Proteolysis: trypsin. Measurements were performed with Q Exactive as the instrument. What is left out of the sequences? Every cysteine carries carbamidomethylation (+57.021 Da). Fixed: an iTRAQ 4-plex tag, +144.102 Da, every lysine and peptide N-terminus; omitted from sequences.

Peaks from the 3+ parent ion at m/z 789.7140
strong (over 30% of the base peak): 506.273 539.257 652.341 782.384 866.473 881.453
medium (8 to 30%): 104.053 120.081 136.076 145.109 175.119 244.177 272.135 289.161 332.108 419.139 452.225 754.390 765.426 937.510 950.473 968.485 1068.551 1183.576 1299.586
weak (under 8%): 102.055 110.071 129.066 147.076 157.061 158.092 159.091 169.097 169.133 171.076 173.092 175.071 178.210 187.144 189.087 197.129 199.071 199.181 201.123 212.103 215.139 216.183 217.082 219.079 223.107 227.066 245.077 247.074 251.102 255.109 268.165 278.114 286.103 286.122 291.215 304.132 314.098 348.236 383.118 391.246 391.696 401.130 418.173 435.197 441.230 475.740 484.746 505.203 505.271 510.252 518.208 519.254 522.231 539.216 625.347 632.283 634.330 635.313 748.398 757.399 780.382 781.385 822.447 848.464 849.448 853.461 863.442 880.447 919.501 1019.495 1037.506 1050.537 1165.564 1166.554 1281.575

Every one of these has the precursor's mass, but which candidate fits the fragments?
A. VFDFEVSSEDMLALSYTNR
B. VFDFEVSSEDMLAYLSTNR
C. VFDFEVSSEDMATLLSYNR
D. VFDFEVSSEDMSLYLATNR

Result: C, VFDFEVSSEDMATLLSYNR. The counts of b and y ions that match are 12 for A, 12 for B, 17 for C and 12 for D.

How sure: almost certain
Fragment assignments: 782.38 b5, 506.27 b3, 652.34 y5, 539.26 y4, 881.45 b6, 866.47 y7, 937.51 y8, 765.43 y6, 175.12 y1, 419.14 int(SSED), 1299.59 b10, 332.11 int(SED), 452.23 y3, 272.14 y2-17, 950.47 b7-18, 120.08 F immonium, 968.49 b7, 136.08 Y immonium, 1183.58 y10, 104.05 M immonium, 244.18 b1, 754.39 a5, 1068.55 y9, 145.11 intact tag, 289.16 y2, 217.08 int(SE), 102.06 E immonium, 187.14 int(TL-28), 245.08 int(ED), 223.11 int(SY-28), 391.25 b2, 919.50 y8-18, 175.07 int(SS), 215.14 int(TL), 219.08 int(DM-28), 522.23 y4-17, 1037.51 b8-18, 435.20 y3-17, 199.07 int(SE-18), 158.09 y1-17, 286.12 int(MAT-18), 216.18 a1, 247.07 int(DM), 157.06 int(SS-18), 853.46 a6, 251.10 int(SY), 227.07 int(ED-18), 1050.54 y9-18, 173.09 int(AT), 1166.55 b9-18, 635.31 y5-17, 189.09 int(SE-28), 314.10 int(SED-18), 147.08 int(SS-28), 849.45 y7-17, 201.12 int(LS), 1165.56 y10-18, 748.40 y6-17, 197.13 int(TL-18), 1281.58 b10-18, 278.11 int(YN), 848.46 y7-18, 539.22 int(FDFE), 634.33 y5-18, 863.44 b6-18, 304.13 int(MAT)